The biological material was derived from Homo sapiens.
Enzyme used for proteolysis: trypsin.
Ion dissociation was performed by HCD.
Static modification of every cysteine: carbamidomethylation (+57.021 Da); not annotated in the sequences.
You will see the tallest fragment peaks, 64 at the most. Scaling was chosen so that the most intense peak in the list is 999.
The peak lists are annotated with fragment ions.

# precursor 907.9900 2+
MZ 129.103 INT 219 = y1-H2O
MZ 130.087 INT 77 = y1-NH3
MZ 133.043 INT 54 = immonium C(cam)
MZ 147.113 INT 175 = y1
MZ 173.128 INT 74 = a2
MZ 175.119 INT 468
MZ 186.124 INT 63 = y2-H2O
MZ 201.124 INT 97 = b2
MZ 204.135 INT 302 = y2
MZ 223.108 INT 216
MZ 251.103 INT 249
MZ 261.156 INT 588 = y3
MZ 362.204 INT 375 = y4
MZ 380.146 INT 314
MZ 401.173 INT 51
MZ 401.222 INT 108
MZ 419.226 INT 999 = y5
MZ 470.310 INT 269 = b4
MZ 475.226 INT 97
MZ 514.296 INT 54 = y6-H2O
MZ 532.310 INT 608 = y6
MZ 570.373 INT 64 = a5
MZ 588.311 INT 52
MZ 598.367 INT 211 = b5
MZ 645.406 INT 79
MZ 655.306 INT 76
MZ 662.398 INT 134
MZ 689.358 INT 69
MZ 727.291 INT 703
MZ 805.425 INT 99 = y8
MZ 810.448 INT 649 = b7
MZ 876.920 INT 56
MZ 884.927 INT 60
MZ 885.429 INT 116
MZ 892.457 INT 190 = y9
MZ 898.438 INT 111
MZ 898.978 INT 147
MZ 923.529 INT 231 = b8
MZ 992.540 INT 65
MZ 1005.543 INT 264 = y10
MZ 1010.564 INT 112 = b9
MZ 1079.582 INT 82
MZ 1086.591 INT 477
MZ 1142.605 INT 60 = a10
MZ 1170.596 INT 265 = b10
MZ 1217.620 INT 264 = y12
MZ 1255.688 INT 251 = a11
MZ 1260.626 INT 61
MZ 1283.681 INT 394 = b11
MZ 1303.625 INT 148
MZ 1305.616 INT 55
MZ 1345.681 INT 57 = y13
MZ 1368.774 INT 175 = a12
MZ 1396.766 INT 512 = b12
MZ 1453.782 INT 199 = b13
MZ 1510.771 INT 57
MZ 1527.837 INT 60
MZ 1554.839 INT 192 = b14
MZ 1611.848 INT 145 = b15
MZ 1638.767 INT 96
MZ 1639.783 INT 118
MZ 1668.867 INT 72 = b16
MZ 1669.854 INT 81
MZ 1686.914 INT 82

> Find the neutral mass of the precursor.
Computed: 1813.965 Da. Method: (m/z − 1.00728) × 2.

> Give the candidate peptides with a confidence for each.
- SLLRQPDISCILGTGGK (90%)

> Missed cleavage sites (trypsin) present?
Missed cleavage count: 1; located after R4.